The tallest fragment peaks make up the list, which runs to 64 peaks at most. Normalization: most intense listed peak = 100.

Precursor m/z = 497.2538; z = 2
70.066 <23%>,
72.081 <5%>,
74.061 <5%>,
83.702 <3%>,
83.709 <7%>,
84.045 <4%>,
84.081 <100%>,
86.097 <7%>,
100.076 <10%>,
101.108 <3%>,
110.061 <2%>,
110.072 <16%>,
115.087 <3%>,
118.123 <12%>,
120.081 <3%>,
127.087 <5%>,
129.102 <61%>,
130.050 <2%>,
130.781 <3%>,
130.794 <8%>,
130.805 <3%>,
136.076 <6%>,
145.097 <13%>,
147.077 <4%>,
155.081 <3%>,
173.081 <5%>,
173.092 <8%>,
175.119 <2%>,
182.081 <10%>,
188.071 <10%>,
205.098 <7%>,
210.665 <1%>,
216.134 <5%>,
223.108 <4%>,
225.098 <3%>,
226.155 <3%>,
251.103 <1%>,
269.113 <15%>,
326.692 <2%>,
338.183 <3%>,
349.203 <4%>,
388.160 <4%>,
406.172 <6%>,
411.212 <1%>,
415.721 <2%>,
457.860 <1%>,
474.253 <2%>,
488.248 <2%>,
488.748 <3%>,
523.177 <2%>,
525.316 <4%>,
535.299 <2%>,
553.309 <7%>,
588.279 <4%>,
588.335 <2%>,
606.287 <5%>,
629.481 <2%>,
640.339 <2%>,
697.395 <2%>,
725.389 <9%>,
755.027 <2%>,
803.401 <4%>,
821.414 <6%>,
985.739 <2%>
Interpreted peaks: y1 +Y 182.081 | y2 +S 269.113 | y3 +H 406.172 | y5 +SL 606.287 | y7 +SK 821.414 | y7^2 411.212 | b2 +AT 173.092 | b6 588.335 | b7 +H 725.389 | y2-18 251.103 | y3-18 388.160 | y5-18 588.279 | y7-18 803.401 | b2-18 155.081 | a2 145.097 | a7 697.395 | prec-18^2 488.248 | int SLH 338.183 | imm. T 74.061 | imm. K-17 84.081 | imm. L/I 86.097 | imm. K 101.108 | imm. H 110.072 | imm. Y 136.076
ID: ATSKSLHSY
Estimated probability: 99%
PTMs: none
Theoretical neutral mass: 992.4927 Da
Precursor mass error: +0.3 ppm
Backbone bonds with an ion: 5 of 8
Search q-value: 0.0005
Measured neutral mass: 992.493 Da

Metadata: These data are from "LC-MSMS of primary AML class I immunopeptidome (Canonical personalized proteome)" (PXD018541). The sample was prepared from Homo sapiens. Experimental condition: material: leukemic blasts; clinical group: acute myeloid leukemia; extract: MHC class I peptides. The peptides were measured without protease digestion. The mass spectrometer was Q Exactive HF.